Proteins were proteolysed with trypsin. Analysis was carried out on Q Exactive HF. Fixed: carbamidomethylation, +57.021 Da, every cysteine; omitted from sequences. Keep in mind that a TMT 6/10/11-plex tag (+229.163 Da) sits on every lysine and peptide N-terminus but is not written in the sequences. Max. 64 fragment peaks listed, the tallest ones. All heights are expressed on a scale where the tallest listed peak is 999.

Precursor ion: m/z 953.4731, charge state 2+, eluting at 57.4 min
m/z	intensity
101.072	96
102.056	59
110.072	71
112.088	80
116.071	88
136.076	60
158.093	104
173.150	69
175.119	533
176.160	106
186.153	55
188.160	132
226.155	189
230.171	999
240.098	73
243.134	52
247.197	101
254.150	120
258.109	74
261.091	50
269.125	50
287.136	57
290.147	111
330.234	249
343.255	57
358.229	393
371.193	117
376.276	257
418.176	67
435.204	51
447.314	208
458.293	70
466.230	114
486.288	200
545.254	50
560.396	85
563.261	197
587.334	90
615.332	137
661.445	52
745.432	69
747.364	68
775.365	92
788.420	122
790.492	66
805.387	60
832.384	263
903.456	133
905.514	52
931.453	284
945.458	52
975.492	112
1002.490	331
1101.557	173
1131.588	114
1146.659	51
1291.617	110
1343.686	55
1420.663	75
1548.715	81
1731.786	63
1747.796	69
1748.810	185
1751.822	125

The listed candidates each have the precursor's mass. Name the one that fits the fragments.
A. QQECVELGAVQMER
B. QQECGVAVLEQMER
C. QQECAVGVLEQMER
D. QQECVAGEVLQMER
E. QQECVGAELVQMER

Which one? B, QQECGVAVLEQMER.

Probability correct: 99%
Peak annotations:
Imm-Q: 101.072
Imm-E: 102.056
Imm-R-NH3: 112.088
y1-NH3: 158.093
y1: 175.119
intact tag: 230.171
internal QE-H2O: 240.098
internal LE: 243.134
internal QE: 258.109
internal ME: 261.091
y2-NH3: 287.136
a1: 330.234
b1: 358.229
internal LEQ: 371.193
y3-NH3: 418.176
y3: 435.204
a2: 458.293
b2: 486.288
y4-H2O: 545.254
y4: 563.261
a3: 587.334
b3: 615.332
a4: 747.364
b4: 775.365
y6: 805.387
b5: 832.384
a6: 903.456
b6: 931.453
y8: 975.492
b7: 1002.490
b8: 1101.557
y10: 1131.588
y11: 1291.617
b10: 1343.686
y12: 1420.663
y13: 1548.715